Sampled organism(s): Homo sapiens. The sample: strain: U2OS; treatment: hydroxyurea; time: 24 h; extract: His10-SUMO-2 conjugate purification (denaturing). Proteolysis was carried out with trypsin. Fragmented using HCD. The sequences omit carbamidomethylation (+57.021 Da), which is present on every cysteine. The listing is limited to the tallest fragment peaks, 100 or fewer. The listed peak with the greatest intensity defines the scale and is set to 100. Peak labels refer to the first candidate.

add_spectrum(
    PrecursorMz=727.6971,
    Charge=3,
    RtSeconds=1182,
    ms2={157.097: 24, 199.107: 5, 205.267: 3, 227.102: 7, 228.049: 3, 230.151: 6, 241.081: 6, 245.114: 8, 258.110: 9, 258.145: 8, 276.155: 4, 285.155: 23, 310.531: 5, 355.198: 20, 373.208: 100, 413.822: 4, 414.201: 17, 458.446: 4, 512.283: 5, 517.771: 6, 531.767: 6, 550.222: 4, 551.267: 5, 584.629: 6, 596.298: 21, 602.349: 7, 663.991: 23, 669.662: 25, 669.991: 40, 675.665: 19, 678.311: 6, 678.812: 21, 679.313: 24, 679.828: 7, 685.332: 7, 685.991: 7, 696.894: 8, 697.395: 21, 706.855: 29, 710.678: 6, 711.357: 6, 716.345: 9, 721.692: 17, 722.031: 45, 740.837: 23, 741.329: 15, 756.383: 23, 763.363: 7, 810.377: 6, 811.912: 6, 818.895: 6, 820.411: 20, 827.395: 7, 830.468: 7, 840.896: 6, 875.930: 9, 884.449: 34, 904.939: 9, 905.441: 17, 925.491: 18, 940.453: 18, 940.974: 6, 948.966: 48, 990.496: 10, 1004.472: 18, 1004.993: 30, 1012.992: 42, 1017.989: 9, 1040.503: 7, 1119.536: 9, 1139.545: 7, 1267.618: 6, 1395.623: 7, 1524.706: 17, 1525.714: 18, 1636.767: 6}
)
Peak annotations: 276.155 y2; 373.208 y3; 602.349 y5; 830.468 y7; 990.496 y8; 1119.536 y9; 706.855 y11 2+; 756.383 y12 2+; 820.411 y13 2+; 884.449 y14 2+; 948.966 y15 2+; 1012.992 y16 2+; 675.665 y16 3+; 157.097 b2; 285.155 b3; 414.201 b4; 925.491 b8; 531.767 b9 2+; 596.298 b10 2+; 740.837 b12 2+; 840.896 b14 2+; 904.939 b15 2+; 1017.989 b17 2+; 258.145 y2-H2O; 355.198 y3-H2O; 551.267 y9-H2O 2+; 811.912 y13-NH3 2+; 875.930 y14-NH3 2+; 940.453 y15-NH3 2+; 1004.472 y16-NH3 2+; 721.692 precursor-H2O 3+; 722.031 precursor-NH3 3+; 199.107 int(PE-CO); 227.102 int(PE); 230.151 int(TK); 258.110 int(QE); 905.441 b15 2+ isotope
Proposed peptide: GVQEQQVRHECEVTKPEK
Estimated confidence: firm
Monoisotopic mass: 2180.0644 Da; Precursor error: +2.3 ppm; Share of listed intensity explained: 63%; Cleavages seen: 16 of 17; Species: Homo sapiens; Neutral mass: 2180.069 Da; Stretches of unproven order: G1-V2